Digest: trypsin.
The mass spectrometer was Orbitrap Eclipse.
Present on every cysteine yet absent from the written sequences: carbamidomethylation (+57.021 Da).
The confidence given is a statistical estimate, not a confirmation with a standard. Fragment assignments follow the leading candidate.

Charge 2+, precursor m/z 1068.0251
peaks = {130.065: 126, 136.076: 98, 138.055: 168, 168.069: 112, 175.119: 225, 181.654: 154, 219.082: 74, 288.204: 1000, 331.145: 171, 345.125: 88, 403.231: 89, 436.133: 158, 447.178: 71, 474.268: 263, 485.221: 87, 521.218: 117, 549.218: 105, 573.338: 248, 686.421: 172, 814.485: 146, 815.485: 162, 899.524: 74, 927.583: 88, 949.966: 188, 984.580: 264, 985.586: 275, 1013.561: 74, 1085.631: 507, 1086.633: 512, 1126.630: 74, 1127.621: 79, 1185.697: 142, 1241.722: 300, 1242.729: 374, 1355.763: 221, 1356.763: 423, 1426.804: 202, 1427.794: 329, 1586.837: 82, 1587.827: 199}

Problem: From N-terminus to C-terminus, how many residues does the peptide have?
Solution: Peptide length = 20 residues.

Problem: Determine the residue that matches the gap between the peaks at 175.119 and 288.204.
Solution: The separation is 113.085, consistent with leucine or isoleucine (L/I) at residue mass 113.084.

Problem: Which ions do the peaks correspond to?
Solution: y1 = 175.12, b2 = 219.08, y2 = 288.20, int CGL = 331.15, y3 = 403.23, b4 = 436.13, y4 = 474.27, b5-64 = 485.22, a5 = 521.22, b5 = 549.22, y5 = 573.34, y6 = 686.42, y7 = 814.49, y9 = 984.58, y9 13C = 985.59, y10 = 1085.63, y10 13C = 1086.63, y12 = 1241.72, y12 13C = 1242.73, y13 = 1355.76, y14 = 1426.80, y15 = 1586.84

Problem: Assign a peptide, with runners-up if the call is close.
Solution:
1) AM(+15.99)CGLCANGVTGLQLVADLR (confidence 99%)

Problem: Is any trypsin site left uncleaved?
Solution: No site was missed.